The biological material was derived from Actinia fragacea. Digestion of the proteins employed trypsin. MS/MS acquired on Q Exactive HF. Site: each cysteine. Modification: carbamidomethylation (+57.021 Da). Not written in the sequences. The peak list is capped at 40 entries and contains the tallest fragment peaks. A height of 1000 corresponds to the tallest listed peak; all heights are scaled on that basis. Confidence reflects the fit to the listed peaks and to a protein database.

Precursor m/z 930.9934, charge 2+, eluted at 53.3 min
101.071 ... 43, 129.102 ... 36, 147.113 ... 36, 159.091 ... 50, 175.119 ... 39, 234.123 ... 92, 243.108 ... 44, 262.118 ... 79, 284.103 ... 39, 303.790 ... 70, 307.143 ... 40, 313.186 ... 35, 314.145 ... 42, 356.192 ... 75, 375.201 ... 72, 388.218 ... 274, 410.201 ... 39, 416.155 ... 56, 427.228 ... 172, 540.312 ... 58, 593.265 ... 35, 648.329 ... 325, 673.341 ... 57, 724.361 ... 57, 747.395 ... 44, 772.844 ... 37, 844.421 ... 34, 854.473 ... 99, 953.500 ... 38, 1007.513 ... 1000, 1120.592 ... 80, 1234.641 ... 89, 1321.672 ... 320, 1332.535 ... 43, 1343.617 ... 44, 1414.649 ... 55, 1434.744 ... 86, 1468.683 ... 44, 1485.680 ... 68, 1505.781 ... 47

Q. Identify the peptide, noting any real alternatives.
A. LNQAISNIPYVPTSSTR
Confidence: almost certain, 99%
Not ruled out: none close

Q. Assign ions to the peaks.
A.
y1 175.12
y6 648.33
y7 747.40
y9 1007.51
y10 1120.59
y11 1234.64
y12 1321.67
y13 1434.74
y14 1505.78
b3 356.19
b4 427.23
b5 540.31
b8 854.47
b4-NH3 410.20
b7-NH3 724.36
internal-NQ 243.11
internal-QAI 313.19
internal-NQA 314.15
Q immonium 101.07

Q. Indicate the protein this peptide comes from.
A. Uncharacterized protein LOC116307005 (LOC116307005, A0A6P8J4T9, Actinia tenebrosa), residues 5061 to 5077.